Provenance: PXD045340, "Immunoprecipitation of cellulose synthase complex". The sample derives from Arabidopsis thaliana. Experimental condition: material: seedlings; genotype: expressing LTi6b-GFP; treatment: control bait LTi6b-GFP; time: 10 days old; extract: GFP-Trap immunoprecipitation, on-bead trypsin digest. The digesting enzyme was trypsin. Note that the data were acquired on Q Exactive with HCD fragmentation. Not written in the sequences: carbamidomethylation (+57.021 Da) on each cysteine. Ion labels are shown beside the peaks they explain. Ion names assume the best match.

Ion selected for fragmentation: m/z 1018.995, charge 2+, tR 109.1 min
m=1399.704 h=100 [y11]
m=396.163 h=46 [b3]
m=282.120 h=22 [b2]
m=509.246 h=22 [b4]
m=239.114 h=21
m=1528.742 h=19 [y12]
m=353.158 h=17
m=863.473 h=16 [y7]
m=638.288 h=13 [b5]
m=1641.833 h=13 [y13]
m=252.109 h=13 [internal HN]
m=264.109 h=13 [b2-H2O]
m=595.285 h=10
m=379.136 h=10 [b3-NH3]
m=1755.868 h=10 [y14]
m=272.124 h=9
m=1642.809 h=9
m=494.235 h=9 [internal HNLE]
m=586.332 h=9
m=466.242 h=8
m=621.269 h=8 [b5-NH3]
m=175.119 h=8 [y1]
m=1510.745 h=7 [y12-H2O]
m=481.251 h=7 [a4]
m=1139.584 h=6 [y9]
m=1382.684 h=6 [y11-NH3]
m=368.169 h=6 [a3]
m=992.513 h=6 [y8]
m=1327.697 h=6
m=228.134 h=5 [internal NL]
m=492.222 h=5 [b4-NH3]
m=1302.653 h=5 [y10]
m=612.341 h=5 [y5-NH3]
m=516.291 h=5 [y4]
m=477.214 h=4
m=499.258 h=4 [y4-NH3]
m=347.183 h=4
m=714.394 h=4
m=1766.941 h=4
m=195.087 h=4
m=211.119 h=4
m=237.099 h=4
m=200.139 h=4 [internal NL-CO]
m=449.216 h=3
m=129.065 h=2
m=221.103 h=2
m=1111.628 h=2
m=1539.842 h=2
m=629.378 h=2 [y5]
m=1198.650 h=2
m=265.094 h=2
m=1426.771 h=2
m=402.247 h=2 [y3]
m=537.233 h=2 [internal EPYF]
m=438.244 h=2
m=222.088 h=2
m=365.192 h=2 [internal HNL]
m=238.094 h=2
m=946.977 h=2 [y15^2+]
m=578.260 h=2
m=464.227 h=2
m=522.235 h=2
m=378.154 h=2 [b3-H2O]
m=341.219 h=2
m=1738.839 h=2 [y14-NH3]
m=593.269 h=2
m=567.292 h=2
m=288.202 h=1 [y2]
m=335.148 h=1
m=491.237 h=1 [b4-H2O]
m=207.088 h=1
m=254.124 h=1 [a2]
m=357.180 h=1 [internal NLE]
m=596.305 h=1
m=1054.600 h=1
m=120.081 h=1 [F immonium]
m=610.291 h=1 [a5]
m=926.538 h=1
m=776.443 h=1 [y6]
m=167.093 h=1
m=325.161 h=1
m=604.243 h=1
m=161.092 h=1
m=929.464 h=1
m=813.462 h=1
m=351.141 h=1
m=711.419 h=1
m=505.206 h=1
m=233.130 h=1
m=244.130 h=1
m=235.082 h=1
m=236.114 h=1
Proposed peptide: (+43.01)-THNLEPYFESFINNLR
Posterior probability: 0.90
Modifications: carbamylation on the N-terminus
Formula: C92H133N25O28
Theoretical neutral mass: 2035.9752 Da
Explained intensity: 71%
Bonds covered: 15 of 15
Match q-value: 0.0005
Protein match: Keratin, type II cytoskeletal 1 (KRT1, P04264)
Precursor neutral mass: 2035.975 Da
Stretches of unproven order: none